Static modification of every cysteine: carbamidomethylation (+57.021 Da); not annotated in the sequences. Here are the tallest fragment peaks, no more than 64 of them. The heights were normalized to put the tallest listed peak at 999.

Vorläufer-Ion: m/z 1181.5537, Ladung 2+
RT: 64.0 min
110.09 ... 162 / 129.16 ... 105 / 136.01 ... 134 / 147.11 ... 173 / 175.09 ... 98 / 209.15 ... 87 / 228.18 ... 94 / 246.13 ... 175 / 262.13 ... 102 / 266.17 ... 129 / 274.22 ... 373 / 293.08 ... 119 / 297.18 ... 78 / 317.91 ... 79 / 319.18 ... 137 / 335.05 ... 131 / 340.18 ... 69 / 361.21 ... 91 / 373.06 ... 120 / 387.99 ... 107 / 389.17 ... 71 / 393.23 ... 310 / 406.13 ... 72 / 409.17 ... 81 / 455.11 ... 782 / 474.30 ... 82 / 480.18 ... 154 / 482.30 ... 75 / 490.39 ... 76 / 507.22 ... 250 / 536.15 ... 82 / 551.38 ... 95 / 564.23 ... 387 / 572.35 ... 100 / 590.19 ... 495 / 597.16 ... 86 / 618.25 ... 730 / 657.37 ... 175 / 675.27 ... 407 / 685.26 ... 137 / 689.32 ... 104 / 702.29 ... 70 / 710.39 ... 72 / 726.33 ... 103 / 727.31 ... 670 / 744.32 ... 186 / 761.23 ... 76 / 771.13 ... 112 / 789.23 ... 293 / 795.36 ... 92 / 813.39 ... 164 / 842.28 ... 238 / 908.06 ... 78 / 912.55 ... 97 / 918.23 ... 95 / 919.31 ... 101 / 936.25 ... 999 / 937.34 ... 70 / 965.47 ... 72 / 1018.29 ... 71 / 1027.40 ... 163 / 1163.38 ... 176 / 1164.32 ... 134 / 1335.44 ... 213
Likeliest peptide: EYIAAHQVDPSSVFEYHDVR
Certainty: 99%
Molecular formula: C106H152N28O34
Precursor error: -4.1 ppm
Cleavages seen: 11 of 19
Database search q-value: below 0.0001
From protein: Uncharacterized protein (SPN3US_0039, G5DED2)
Location: 462-481
Neutral mass: 2361.093 Da
Order not fixed by the main ion series: E1-Y2, P10-V13, F14-E15, Y16-D18
Identified fragments:
m/z 274.22: y2
m/z 1335.44: y11
m/z 657.37: a6
m/z 813.39: b7
m/z 1027.40: b9
m/z 110.09: immonium H
m/z 685.26: b6
m/z 136.01: immonium Y
m/z 293.08: b2
m/z 387.99: b3-H2O
m/z 689.32: y5
m/z 175.09: y1
m/z 912.55: b8
m/z 795.36: b7-H2O
m/z 908.06: y15^2
m/z 406.13: b3
m/z 965.47: y7

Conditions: organism=Salmonella phage SPN3US. Sample conditions: material: cells; medium: M9CA medium with glucose. The protease here was trypsin. Mass spectrometer used: Orbitrap Fusion Lumos. MS2 resolution: low (0.5 m/z tolerance).